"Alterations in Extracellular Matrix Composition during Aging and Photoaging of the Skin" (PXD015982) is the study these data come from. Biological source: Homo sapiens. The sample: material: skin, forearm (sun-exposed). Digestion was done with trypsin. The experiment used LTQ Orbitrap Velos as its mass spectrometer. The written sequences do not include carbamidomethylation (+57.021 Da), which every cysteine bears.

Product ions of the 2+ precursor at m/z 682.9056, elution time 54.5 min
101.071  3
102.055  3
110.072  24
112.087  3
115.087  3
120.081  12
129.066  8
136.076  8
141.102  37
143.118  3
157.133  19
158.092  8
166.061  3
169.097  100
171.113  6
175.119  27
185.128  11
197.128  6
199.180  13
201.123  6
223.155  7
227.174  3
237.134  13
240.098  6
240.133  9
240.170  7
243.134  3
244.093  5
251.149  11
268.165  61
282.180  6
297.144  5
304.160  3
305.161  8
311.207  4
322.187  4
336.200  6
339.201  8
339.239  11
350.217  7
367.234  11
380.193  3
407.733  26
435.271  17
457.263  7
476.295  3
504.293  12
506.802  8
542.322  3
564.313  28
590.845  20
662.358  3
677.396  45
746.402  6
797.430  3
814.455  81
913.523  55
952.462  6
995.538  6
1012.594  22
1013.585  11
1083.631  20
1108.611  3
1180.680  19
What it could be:
1. IAPAVVHIELFR [very high, 99%]
Formula: C65H105N17O15 | Monoisotopic mass: 1363.7976 Da | Bond coverage: 10 of 11 | Organism: Homo sapiens | Order not shown by the fragments: I1-A2
Ions assigned:
102.055 Imm-E
110.072 Imm-H
112.087 Imm-R-NH3
120.081 Imm-F
141.102 internal AP-CO
143.118 internal AV-CO
157.133 a2+
158.092 y1-NH3+
169.097 internal AP
171.113 internal AV
175.119 y1+
185.128 b2+
223.155 internal HI-CO
237.134 internal VH
240.133 internal APA
243.134 internal IE
251.149 internal HI
268.165 internal PAV
282.180 b3+
305.161 y2-NH3+
322.187 y2+
336.200 internal VVH
339.201 internal APAV
350.217 internal VHI
367.234 internal PAVV
380.193 internal HIE
407.733 y6++
435.271 y3+
457.263 y7++
504.293 internal PAVVH
506.802 y8++
542.322 y9++
564.313 y4+
590.845 y10++
677.396 y5+
797.430 y6-NH3+
814.455 y6+
913.523 y7+
1012.594 y8+
1083.631 y9+
1180.680 y10+